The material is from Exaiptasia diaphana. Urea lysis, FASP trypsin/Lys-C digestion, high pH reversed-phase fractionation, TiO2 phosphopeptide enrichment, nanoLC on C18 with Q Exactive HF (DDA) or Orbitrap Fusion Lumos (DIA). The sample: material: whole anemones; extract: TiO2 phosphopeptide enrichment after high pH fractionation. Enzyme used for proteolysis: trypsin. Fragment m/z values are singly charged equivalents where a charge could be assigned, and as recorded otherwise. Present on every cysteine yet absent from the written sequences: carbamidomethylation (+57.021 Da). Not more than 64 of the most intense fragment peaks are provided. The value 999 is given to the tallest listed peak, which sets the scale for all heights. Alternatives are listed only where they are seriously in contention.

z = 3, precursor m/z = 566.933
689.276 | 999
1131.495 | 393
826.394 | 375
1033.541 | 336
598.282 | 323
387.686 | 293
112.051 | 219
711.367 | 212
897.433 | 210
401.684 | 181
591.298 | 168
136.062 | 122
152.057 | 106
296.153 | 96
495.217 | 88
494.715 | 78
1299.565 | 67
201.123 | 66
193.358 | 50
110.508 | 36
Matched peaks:
598.282,y5
711.367,y6
826.394,y7
897.433,y8
689.276,b5
401.684,b6^2
494.715,b8^2
591.298,b5-H3PO4
296.153,b5-H3PO4^2
201.123,internal-LS
495.217,b8^2 isotope
Possible peptides:
- RHS[Phospho]LDIADLSSNYK (probable)
Elemental formula: C69H112N21O27P
Monoisotopic mass: 1697.7774 Da
Bonds covered: 5 of 13
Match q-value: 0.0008
Protein: XK-related protein (A0A913WV76)
Protein's organism: Exaiptasia diaphana
Neutral mass: 1697.777 Da